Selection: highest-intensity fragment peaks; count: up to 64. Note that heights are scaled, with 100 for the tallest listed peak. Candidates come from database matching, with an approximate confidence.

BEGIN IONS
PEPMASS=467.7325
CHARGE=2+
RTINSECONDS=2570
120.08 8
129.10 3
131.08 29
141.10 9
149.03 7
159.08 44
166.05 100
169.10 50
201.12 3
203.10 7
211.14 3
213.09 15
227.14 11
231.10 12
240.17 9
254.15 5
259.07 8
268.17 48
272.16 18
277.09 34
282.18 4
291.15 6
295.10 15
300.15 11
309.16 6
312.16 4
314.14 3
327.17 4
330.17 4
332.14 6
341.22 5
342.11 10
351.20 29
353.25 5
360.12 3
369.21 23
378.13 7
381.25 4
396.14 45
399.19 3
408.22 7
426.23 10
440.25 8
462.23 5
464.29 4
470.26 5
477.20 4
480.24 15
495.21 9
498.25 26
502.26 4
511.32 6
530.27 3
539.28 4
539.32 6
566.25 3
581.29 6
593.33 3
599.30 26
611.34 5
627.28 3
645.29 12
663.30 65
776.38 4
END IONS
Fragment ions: a2 131.08, internal-PA-CO 141.10, b2 159.08, y1 166.05, internal-PA 169.10, internal-VT 201.12, internal-LP 211.14, y2-CH4SO 231.10, b3-H2O 254.15, internal-PAV 268.17, b3 272.16, y2-H2O 277.09, internal-ALP 282.18, y2 295.10, internal-VTE-H2O 312.16, internal-VTE 330.17, y3-CH4SO 332.14, a4 341.22, b4-H2O 351.20, b4 369.21, y3-H2O 378.13, internal-LPAV 381.25, y3 396.14, b5 440.25, y4-H2O 477.20, y4 495.21, internal-PAVTE 498.25, a6 511.32, b6 539.32, y5 566.25, y6-CH4SO 599.30, y6-H2O 645.29, y6 663.30, y7 776.38
Top candidate: SALPAVTEM(+15.99)
ID confidence: 99%
Precursor mass error: +2.9 ppm; Bond coverage: 7 of 8; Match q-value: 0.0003; Protein: Transmembrane protein 107 (TMEM107, Q6UX40); Species: Homo sapiens; Neutral mass: 933.450 Da; Residues whose order the peaks leave open: S1-A2

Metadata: Origin (species): Homo sapiens. Experimental condition: strain: C1R.B*35:01; material: B-lymphoblastoid cells; genotype: transfected with HLA-B*35:01; treatment: uninfected; extract: HLA class I peptides immunopurified with W6/32 antibody; fraction: pool 8. Sample preparation did not include digestion with a protease. Measurements were performed with Q Exactive as the instrument.